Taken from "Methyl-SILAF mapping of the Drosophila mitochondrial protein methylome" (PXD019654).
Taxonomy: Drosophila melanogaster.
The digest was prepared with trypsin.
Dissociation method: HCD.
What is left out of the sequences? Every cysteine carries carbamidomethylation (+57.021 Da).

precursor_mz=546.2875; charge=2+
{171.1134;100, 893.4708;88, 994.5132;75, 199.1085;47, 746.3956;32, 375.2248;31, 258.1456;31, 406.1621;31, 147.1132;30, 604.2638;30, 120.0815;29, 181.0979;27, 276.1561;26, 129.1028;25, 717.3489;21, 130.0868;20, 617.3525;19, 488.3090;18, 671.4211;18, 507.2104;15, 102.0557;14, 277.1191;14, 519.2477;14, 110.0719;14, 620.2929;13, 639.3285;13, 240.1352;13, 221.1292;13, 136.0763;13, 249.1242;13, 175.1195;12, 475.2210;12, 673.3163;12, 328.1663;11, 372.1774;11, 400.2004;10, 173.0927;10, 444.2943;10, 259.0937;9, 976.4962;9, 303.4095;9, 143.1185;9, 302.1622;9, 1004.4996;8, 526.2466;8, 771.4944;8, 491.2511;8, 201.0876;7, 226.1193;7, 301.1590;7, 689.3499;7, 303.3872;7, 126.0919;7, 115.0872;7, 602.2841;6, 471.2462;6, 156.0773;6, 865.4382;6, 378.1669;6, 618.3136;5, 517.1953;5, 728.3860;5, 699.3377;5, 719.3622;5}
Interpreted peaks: 102.0557 imm E, 120.0815 imm F, 129.1028 y(1)-H2O, 130.0868 y(1)-NH3, 147.1132 y(1), 171.1134 a(2), 181.0979 b(2)-H2O, 199.1085 b(2), 221.1292 internal-TF-CO, 249.1242 internal-TF, 258.1456 y(2)-H2O, 259.0937 internal-EE, 276.1561 y(2), 277.1191 internal-FE, 328.1663 b(3)-H2O, 372.1774 internal-EEI, 375.2248 y(3), 378.1669 internal-TFE, 406.1621 internal-FEE, 471.2462 internal-EEIV, 475.2210 b(4), 488.3090 y(4), 507.2104 internal-TFEE, 519.2477 internal-FEEI, 604.2638 b(5), 617.3525 y(5), 689.3499 a(6), 699.3377 b(6)-H2O, 717.3489 b(6), 728.3860 y(6)-H2O, 746.3956 y(6), 893.4708 y(7), 976.4962 y(8)-H2O, 994.5132 y(8)
Suggested sequence: PTFEEIVEK
Match probability: 0.99
Monoisotopic mass: 1090.5546 Da
Mass error: +5.3 ppm
Matched intensity: 76%
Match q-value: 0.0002
From protein: Acyl-CoA binding protein 6, isoform A (Acbp6, Q9VS21)
Location: 2-10
Measured neutral mass: 1090.560 Da
Order taken from the database: none